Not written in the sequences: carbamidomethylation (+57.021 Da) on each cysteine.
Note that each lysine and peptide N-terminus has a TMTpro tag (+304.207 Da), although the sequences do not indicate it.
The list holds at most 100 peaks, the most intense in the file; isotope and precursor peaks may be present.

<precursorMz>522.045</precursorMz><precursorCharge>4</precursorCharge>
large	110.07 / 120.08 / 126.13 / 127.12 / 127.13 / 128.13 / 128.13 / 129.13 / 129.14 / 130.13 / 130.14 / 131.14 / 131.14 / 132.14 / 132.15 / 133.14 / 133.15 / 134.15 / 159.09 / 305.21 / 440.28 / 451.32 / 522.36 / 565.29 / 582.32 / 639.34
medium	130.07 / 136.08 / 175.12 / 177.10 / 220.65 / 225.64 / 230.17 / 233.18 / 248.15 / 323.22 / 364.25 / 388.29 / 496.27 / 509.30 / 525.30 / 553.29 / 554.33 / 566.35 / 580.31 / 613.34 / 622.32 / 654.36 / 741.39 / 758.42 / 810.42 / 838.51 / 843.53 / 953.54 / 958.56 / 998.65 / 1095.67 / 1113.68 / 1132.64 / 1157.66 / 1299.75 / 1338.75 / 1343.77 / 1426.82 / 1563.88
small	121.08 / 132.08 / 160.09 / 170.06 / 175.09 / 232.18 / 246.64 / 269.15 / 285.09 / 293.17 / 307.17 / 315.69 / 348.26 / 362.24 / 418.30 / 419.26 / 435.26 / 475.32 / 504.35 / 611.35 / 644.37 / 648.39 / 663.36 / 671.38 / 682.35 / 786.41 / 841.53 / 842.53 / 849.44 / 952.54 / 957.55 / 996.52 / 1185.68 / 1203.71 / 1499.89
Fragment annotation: 451.32 -> y1 +K, 566.35 -> y2 +D, 998.65 -> y3 +K, 1113.68 -> y4 +D, 1299.75 -> y5 +W, 419.26 -> b1 +N, 582.32 -> b2 +Y, 639.34 -> b3 +G, 786.41 -> b4 +F, 1095.67 -> y4-H2O, 565.29 -> b2-NH3, 622.32 -> b3-NH3, 554.33 -> a2, 611.35 -> a3, 758.42 -> a4, 663.36 -> int(DKD), 849.44 -> int(WDKD), 120.08 -> imm F, 136.08 -> imm Y, 159.09 -> imm W, 305.21 -> intact tag, 126.13 -> reporter, 127.12 -> reporter, 127.13 -> reporter, 128.13 -> reporter, 128.13 -> reporter, 129.13 -> reporter, 129.14 -> reporter, 130.13 -> reporter, 130.14 -> reporter, 131.14 -> reporter, 131.14 -> reporter, 132.14 -> reporter, 132.15 -> reporter, 133.14 -> reporter, 133.15 -> reporter, 134.15 -> reporter, 121.08 -> imm F M+1, 160.09 -> imm W M+1
Match: NYGFWDKDK, 99%
Intensity explained: 74% | Bonds covered: 8 of 8 | Protein's organism: Rattus norvegicus | Observed mass: 2084.151 Da | Order not shown by the fragments: none

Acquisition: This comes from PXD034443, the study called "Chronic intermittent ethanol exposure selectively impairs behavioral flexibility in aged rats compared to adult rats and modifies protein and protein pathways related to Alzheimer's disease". The origin of the sample is Rattus norvegicus. Conditions of this sample: material: hippocampus; time: young adult (8 weeks old at start); tmt mix: ethanol gavage and water gavage rats; fraction: 16. Proteolysis was carried out with trypsin. The instrument in this experiment was Q Exactive HF.